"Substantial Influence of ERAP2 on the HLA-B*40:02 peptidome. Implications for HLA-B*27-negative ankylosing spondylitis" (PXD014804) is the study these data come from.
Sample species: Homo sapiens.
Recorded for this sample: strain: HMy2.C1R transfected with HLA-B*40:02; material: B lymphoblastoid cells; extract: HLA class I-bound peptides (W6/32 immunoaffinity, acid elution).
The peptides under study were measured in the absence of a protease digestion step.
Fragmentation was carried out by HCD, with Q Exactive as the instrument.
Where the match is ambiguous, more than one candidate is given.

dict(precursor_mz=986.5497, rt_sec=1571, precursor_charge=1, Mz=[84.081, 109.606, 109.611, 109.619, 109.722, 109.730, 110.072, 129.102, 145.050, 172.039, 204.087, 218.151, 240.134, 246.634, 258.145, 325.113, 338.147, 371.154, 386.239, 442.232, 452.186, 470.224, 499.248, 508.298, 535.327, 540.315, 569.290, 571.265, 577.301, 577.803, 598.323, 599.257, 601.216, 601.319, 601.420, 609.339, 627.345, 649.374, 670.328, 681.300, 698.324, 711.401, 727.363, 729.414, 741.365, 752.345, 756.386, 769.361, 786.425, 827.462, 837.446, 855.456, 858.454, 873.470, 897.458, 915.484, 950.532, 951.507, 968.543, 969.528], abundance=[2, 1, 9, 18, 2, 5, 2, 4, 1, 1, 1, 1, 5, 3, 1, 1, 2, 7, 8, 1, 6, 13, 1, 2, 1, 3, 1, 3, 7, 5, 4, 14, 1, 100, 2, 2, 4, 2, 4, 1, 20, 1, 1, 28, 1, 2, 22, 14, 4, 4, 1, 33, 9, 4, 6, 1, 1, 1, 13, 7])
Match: KEKPGSEVL 99%
PTMs: none | Chemical formula: C43H75N11O15 | Share of listed intensity explained: 61% | Bond coverage: 7 of 8 | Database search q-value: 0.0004 | From protein: Telomere-associated protein RIF1 (RIF1, Q5UIP0) | Protein positions: 519-527 | Taxon: Homo sapiens | Precursor neutral mass: 985.542 Da | Order taken from the database: P4-G5
Fragment ions: imm. K-NH3 (84.081); b2 (258.145); PGSE internal (371.154); b3 (386.239); PGSEV internal (470.224); b5 (540.315); y6 (601.319); b6-H2O (609.339); b6 (627.345); y7-H2O (711.401); y7 (729.414); b7 (756.386); a8 (827.462); b8-H2O (837.446); b8 (855.456); y8 (858.454); precursor-H2O (968.543); precursor-NH3 (969.528)